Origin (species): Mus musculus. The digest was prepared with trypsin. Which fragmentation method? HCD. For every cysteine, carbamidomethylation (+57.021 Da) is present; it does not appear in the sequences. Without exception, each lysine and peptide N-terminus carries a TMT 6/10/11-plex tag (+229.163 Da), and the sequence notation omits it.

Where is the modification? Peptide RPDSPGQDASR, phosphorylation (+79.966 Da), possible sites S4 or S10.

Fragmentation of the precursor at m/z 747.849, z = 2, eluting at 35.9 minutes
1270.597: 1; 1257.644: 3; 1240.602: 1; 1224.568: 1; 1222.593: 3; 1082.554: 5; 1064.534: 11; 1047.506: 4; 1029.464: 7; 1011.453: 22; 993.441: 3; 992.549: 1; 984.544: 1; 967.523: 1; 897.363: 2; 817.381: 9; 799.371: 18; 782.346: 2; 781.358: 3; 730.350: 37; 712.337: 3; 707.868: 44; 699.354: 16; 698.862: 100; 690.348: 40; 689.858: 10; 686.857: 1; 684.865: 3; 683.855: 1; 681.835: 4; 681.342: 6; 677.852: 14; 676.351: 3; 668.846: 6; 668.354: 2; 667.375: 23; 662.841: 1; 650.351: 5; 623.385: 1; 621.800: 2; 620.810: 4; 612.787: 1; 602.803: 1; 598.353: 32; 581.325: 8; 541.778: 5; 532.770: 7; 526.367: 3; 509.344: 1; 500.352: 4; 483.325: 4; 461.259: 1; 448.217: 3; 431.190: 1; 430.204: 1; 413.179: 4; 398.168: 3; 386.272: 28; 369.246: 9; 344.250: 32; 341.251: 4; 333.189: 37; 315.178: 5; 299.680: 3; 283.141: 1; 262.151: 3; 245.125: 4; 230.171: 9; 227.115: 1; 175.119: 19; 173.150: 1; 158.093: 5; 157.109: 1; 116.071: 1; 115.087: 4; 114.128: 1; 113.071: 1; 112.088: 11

The ions y2 at 262.151, y3 at 333.189 and y7 at 730.350 fit S4 and not S10. Site assignment: S4 (RPDS[+79.9663]PGQDASR).

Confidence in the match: very high, 99%
Fragment ions: 698.862 (precursor-H3PO4++), 730.350 (y7), 333.189 (y3), 598.353 (b3), 386.272 (b1), 667.375 (b4-H3PO4), 1011.453 (y10-H3PO4), 175.119 (y1), 799.371 (y8-H3PO4), 1064.534 (b8-H3PO4), 112.088 (Imm-R-NH3), 230.171 (cleaved tag), 581.325 (b3-NH3), 532.770 (b8-H3PO4++), 158.093 (y1-NH3), 315.178 (y3-H2O), 245.125 (y2-NH3), 483.325 (b2), 712.337 (y7-H2O), 398.168 (internal PGQD), 262.151 (y2), 448.217 (y4), 283.141 (internal PGQ), 157.109 (y1-H2O), 431.190 (y4-NH3), 430.204 (y4-H2O)